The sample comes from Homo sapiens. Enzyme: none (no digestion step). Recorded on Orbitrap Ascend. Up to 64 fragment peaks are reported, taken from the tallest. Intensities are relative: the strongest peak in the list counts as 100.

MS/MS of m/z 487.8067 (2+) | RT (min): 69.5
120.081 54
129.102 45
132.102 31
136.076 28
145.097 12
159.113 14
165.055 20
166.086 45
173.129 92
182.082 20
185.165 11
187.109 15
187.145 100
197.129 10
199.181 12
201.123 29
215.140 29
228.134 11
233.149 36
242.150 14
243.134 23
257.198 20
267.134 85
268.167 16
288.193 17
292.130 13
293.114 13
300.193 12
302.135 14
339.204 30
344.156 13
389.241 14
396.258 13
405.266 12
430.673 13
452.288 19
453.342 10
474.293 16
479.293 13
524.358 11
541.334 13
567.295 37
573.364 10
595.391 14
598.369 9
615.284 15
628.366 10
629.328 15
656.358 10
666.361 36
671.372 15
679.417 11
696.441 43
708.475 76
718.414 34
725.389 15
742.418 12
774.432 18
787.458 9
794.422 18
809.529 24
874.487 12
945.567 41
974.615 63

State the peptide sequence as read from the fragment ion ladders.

Given a precursor m/z of 487.8067 and a charge of 2+, the neutral mass equals 973.599 Da.

y fragments, read from the C-terminus, starting with one water and one proton (19.018):
y1 166.086: +147.068 = F
y2 267.134: +101.048 = T
y? 718.414: +451.280 = an unassigned stretch
Last y -> MH+ (whole peptide): 256.19 = possibly K + K

b series (read from the N-terminus; start 1.007, a proton):
b2 257.198: +256.191 = possibly K + K
b? 524.358: +267.160 = an unassigned stretch
b? 595.391: +71.033 = A
b? 708.475: +113.084 = L/I
b? 809.529: +101.054 = T
MH+ less water exceeds the last b ion by 147.07, corresponding to F

What the steps support is {256.191}{267.160}ALTF; they leave the rest open. Mass does not tell L from I, so L stands for either.

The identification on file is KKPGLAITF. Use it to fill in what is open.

KK weighs 256.190, for the gap of 256.191.
PGL weighs 267.158, for the gap of 267.160.
Peptide mass: 973.596 Da (calculated).

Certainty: near certain
Fragment annotation: 120.081 -> imm F, 166.086 -> y1, 242.150 -> internal GLA, 257.198 -> b2, 267.134 -> y2, 268.167 -> internal PGL, 339.204 -> internal PGLA, 396.258 -> b8-H2O++, 405.266 -> b8++, 452.288 -> internal PGLAI, 479.293 -> precursor-NH3++, 524.358 -> b5, 595.391 -> b6, 708.475 -> b7, 718.414 -> y7, 809.529 -> b8